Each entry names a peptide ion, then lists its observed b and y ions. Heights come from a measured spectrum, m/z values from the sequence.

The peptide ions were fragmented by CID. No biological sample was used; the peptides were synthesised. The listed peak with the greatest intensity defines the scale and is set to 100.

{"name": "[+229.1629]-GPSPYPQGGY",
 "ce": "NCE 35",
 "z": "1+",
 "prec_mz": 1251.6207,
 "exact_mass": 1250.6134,
 "peak_mz": [471.276, 521.235, 568.329, 684.299, 731.393, 781.352, 828.445, 868.384, 956.504, 965.436, 1013.525, 1070.547],
 "rel": [16, 27, 2, 2, 100, 20, 3, 3, 37, 18, 21, 28],
 "ion": ["b3", "y5", "b4", "y6", "b5", "y7", "b6", "y8", "b7", "y9", "b8", "b9"]}

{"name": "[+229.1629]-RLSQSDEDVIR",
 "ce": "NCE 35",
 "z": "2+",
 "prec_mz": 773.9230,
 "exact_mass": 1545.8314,
 "peak_mz": [288.203, 386.271, 387.271, 458.756, 499.355, 502.298, 523.277, 581.291, 586.387, 630.325, 631.341, 686.867, 714.446, 746.368, 801.478, 833.400, 916.505, 961.458, 1045.548, 1048.491, 1160.574, 1161.575, 1259.643, 1372.727],
 "rel": [3, 9, 71, 12, 2, 22, 2, 41, 2, 22, 90, 27, 4, 6, 2, 4, 100, 2, 14, 7, 75, 49, 10, 22],
 "ion": ["y2", "b1", "y3", "b6(2+)", "b2", "y4", "b7(2+)", "y10(2+)", "b3", "b9(2+)", "y5", "b10(2+)", "b4", "y6", "b5", "y7", "b6", "y8", "b7", "y9", "b8", "y10", "b9", "b10"]}

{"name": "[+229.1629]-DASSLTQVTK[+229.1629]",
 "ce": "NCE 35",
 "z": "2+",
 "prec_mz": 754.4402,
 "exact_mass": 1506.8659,
 "peak_mz": [345.197, 376.276, 416.234, 477.323, 503.266, 576.392, 590.298, 703.382, 704.450, 804.430, 805.498, 918.582, 932.489, 1005.614, 1031.557, 1092.646, 1132.605, 1163.683],
 "rel": [51, 47, 29, 90, 29, 59, 46, 58, 57, 41, 100, 34, 60, 47, 70, 44, 30, 47],
 "ion": ["b1", "y1", "b2", "y2", "b3", "y3", "b4", "b5", "y4", "b6", "y5", "y6", "b7", "y7", "b8", "y8", "b9", "y9"]}

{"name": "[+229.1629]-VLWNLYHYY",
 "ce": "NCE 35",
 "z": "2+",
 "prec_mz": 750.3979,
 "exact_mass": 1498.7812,
 "peak_mz": [329.239, 345.145, 442.323, 482.203, 578.329, 628.402, 645.267, 659.861, 742.445, 855.529, 872.394, 1018.592, 1058.473, 1155.651, 1171.557],
 "rel": [2, 4, 3, 13, 100, 3, 17, 73, 7, 27, 2, 69, 1, 7, 2],
 "ion": ["b1", "y2", "b2", "y3", "b7(2+)", "b3", "y4", "b8(2+)", "b4", "b5", "y6", "b6", "y7", "b7", "y8"]}

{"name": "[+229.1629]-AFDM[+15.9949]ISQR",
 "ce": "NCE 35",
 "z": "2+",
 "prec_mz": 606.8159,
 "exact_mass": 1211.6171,
 "peak_mz": [301.207, 303.178, 448.276, 503.294, 563.303, 650.329, 710.338, 765.356, 823.422, 910.454, 912.424, 1038.513],
 "rel": [8, 2, 5, 2, 100, 52, 5, 2, 10, 2, 5, 5],
 "ion": ["b1", "y2", "b2", "y4", "b3", "y5", "b4", "y6", "b5", "b6", "y7", "b7"]}

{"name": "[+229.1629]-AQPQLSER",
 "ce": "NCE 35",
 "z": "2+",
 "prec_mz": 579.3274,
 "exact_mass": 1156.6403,
 "peak_mz": [175.119, 252.642, 301.207, 304.162, 365.198, 391.194, 429.266, 504.278, 526.319, 632.336, 654.377, 729.389, 767.461, 854.493, 857.448, 983.536],
 "rel": [28, 3, 41, 9, 2, 11, 100, 10, 7, 4, 40, 92, 47, 23, 36, 68],
 "ion": ["y1", "y4(2+)", "b1", "y2", "y6(2+)", "y3", "b2", "y4", "b3", "y5", "b4", "y6", "b5", "b6", "y7", "b7"]}

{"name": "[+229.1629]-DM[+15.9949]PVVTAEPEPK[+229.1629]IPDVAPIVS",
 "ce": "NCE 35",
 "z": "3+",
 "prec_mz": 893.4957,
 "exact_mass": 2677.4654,
 "peak_mz": [345.197, 415.255, 486.292, 589.285, 682.921, 688.354, 747.442, 787.422, 795.969, 797.440, 860.490, 910.524, 941.523, 946.533, 959.507, 990.050, 996.067, 1045.601, 1047.563, 1088.550, 1097.098, 1132.616, 1167.645, 1237.684, 1314.645, 1364.835],
 "rel": [2, 8, 5, 3, 8, 2, 1, 13, 14, 16, 10, 1, 52, 3, 5, 1, 2, 1, 3, 19, 44, 100, 1, 6, 4, 2],
 "ion": ["b1", "y4", "y5", "b3", "y11(2+)", "b4", "y12(2+)", "b5", "y13(2+)", "y8", "y14(2+)", "y9", "b13(2+)", "y16(2+)", "b7", "b14(2+)", "y17(2+)", "y18(2+)", "b15(2+)", "b8", "b16(2+)", "b17(2+)", "y20(2+)", "b19(2+)", "b10", "y11"]}

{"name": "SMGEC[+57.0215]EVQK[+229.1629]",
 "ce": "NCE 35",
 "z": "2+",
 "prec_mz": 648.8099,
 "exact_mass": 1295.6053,
 "peak_mz": [219.080, 276.101, 376.276, 405.144, 446.742, 504.334, 511.263, 539.774, 565.174, 603.403, 605.294, 694.217, 732.445, 793.286, 892.476, 921.344, 1021.519, 1078.540],
 "rel": [2, 3, 80, 7, 10, 100, 3, 22, 14, 61, 33, 10, 24, 28, 30, 21, 2, 7],
 "ion": ["b2", "b3", "y1", "b4", "y5(2+)", "y2", "y6(2+)", "y7(2+)", "b5", "y3", "y8(2+)", "b6", "y4", "b7", "y5", "b8", "y6", "y7"]}

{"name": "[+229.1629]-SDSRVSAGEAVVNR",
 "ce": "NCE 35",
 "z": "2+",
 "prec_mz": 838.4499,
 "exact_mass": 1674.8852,
 "peak_mz": [317.202, 388.230, 432.229, 487.299, 495.264, 558.336, 559.786, 579.323, 595.304, 622.839, 644.838, 675.362, 680.352, 687.378, 694.373, 744.400, 751.394, 774.431, 815.437, 902.469, 932.500, 989.521, 1001.537, 1118.564, 1244.671, 1288.669, 1359.698, 1387.738, 1501.781],
 "rel": [1, 1, 12, 1, 1, 13, 8, 5, 5, 72, 6, 8, 3, 4, 9, 6, 7, 100, 7, 4, 1, 1, 7, 11, 4, 2, 2, 1, 6],
 "ion": ["b1", "y3", "b2", "y4", "b8(2+)", "y5", "b9(2+)", "y11(2+)", "b10(2+)", "y12(2+)", "b11(2+)", "b4", "y13(2+)", "y6", "b12(2+)", "y7", "b13(2+)", "b5", "y8", "y9", "b7", "b8", "y10", "b9", "y12", "b11", "y13", "b12", "b13"]}

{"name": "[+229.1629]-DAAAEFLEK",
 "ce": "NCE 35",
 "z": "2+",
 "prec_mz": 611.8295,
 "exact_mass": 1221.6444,
 "peak_mz": [276.155, 345.197, 389.239, 416.234, 487.271, 536.308, 558.308, 665.350, 687.351, 736.388, 807.425, 834.419, 878.462, 947.504, 1076.546],
 "rel": [11, 8, 17, 3, 9, 39, 17, 3, 100, 2, 3, 80, 8, 59, 55],
 "ion": ["y2", "b1", "y3", "b2", "b3", "y4", "b4", "y5", "b5", "y6", "y7", "b6", "y8", "b7", "b8"]}

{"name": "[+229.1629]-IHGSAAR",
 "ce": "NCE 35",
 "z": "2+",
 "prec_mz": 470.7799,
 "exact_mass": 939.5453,
 "peak_mz": [175.119, 231.127, 246.156, 299.656, 312.687, 317.193, 343.254, 348.206, 383.724, 404.225, 461.247, 480.313, 537.335, 598.306, 624.367, 695.404, 766.441],
 "rel": [25, 4, 3, 13, 19, 3, 53, 35, 20, 15, 71, 13, 4, 100, 7, 19, 44],
 "ion": ["y1", "y5(2+)", "y2", "y6(2+)", "b4(2+)", "y3", "b1", "b5(2+)", "b6(2+)", "y4", "y5", "b2", "b3", "y6", "b4", "b5", "b6"]}

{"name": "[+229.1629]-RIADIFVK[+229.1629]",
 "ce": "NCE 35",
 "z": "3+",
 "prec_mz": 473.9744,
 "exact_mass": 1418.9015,
 "peak_mz": [193.639, 250.181, 285.700, 343.213, 376.276, 399.755, 522.824, 622.413, 685.419, 735.497, 798.503, 945.572],
 "rel": [2, 1, 2, 100, 22, 8, 7, 11, 3, 33, 2, 2],
 "ion": ["b1(2+)", "b2(2+)", "b3(2+)", "b4(2+)", "y1", "b5(2+)", "b7(2+)", "y3", "b4", "y4", "b5", "b6"]}